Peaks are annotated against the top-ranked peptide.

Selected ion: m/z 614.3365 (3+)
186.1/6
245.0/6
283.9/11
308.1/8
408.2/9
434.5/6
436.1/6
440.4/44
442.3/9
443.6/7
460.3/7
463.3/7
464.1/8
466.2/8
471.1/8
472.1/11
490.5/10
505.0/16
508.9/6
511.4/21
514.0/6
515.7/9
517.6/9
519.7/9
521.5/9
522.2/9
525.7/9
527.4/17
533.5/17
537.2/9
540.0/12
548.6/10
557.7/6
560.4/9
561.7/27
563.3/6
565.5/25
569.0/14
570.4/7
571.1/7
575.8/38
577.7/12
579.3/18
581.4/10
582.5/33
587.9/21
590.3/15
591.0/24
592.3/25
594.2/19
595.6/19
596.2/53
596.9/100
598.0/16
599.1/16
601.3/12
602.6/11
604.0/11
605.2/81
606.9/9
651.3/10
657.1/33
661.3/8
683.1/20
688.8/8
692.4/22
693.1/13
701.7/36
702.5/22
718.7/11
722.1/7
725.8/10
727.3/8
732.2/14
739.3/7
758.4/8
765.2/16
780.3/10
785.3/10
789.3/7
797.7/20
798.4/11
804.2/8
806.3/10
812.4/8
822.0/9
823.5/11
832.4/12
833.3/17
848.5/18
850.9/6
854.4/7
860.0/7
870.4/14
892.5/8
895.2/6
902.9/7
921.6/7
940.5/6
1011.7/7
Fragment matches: 440.4 is y4; 505.0 is y10^2+; 511.4 is y5; 548.6 is y11^2+; 581.4 is y6-17; 596.9 is y12^2+; 657.1 is b13-18^2+; 701.7 is b14^2+; 798.4 is b16^2+; 833.3 is b8; 921.6 is y9
Putative peptide: RNAYGSPSSPLLSAPPVK (prob. 98%)
Error: +1.8 ppm; Matched intensity: 21%; Taxon: Ceratopteris richardii; Order not fixed by the main ion series: R1-S6, P10-S13, V17-K18

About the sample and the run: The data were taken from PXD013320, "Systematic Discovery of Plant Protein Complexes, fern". The biological material was derived from Ceratopteris richardii. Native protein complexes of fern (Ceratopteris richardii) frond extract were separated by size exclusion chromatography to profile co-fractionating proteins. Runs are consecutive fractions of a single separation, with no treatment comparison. The sample: run type: fraction series; material: frond extract; extract: native extract, size exclusion chromatography. Proteolysis was carried out with trypsin. Instrument of acquisition: Orbitrap Fusion. Fragments were measured at unit resolution, so match them within 0.5 m/z.